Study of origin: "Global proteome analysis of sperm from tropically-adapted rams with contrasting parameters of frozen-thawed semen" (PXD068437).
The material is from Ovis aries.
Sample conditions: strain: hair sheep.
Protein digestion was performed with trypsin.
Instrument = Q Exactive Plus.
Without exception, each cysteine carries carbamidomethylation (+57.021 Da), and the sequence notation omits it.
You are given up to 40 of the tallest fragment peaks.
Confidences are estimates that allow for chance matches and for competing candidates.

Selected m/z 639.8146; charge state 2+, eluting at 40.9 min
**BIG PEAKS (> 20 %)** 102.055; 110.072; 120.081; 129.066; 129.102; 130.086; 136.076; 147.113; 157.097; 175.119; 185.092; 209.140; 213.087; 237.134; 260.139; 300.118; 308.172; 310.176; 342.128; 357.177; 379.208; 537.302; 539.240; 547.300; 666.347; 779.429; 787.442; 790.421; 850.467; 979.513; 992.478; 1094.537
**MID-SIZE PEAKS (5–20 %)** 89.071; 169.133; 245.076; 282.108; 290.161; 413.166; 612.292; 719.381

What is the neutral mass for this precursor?
It is 1277.615 Da, since (m/z − 1.00728) × 2 gives that value.

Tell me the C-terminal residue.
It is lysine (K).

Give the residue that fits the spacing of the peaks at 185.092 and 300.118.
The gap equals 115.026 and corresponds to aspartate (D), which has a residue mass of 115.027.

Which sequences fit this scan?
- SPDEALENIYK, 99%

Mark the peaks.
- Imm-Y, 136.076
- a2, 157.097
- y2, 310.176
- int. PD, 213.087
- b3, 300.118
- b2, 185.092
- y1-H2O, 129.102
- y1, 147.113
- y7, 850.467
- y9, 1094.537
- y6, 779.429
- int. LEN, 357.177
- y5, 666.347
- y4, 537.302
- y1-NH3, 130.086
- int. PDE, 342.128
- y8, 979.513
- Imm-E, 102.055
- b3-H2O, 282.108
- int. PDEA, 413.166
- int. DE, 245.076

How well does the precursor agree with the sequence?
Against the calculated m/z of 639.8142, the error is +0.5 ppm.

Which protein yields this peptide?
Tubulin polymerization promoting protein family member 2 (TPPP2, A0AC11EGC5), residues 152 to 162 (other genes whose proteins hold it: 1).

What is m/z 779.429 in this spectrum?
m/z: 779.429 | Ion: y6 | Description: the last 6 residues (LENIYK), charge 1+

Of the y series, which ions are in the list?
y1, y2, y4, y5, y6, y7, y8 and y9.